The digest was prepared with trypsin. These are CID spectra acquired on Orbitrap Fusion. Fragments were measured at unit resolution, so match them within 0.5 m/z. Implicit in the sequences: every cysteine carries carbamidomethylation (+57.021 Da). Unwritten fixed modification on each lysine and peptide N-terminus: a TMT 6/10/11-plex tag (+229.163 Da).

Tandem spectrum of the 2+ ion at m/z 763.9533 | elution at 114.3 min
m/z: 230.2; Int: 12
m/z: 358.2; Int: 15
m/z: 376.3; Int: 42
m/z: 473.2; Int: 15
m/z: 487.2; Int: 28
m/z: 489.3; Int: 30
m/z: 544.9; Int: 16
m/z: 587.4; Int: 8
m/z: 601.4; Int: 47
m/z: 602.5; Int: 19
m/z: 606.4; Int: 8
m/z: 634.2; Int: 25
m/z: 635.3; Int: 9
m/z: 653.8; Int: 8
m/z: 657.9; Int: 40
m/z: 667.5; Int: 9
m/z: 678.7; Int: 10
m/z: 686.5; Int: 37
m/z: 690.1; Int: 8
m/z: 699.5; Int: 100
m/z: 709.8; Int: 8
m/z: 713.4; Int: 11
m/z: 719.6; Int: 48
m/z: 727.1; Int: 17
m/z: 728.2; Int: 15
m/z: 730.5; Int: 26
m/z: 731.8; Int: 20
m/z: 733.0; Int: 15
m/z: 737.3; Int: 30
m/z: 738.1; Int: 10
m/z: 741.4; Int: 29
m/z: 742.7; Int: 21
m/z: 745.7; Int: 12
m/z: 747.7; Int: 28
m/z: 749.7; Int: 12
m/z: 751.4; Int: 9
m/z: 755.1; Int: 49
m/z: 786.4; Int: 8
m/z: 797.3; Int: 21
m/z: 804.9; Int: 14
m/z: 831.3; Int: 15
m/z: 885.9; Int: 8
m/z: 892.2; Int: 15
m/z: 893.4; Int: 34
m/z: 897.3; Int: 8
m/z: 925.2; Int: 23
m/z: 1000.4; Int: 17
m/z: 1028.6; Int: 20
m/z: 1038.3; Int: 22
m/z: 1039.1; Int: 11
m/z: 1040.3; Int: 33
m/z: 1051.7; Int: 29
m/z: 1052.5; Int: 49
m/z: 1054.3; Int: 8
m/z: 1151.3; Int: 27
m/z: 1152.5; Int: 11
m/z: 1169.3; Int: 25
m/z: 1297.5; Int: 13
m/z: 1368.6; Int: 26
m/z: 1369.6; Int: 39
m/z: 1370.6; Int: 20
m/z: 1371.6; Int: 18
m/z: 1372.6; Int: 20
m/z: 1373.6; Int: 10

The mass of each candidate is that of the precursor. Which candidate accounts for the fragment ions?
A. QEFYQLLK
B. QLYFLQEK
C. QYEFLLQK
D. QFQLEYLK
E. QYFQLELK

Answer: A
Tally of matched b and y ions: 14 for A, 6 for B, 6 for C, 6 for D and 7 for E.

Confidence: 99%
Marked peaks: precursor-H2O 2+ (755.1); y_1 (376.3); y_5 (893.4); y_6 (1040.3); y_2 (489.3); b_2 (487.2); y_4 (730.5); b_3 (634.2); y_7 (1169.3); b_5 (925.2); b_6 (1038.3); b_4 (797.3); b_1 (358.2); b_6 iso1 (1039.1); y_4-NH3 (713.4); b_3 iso1 (635.3); a_3 (606.4); a_5 (897.3)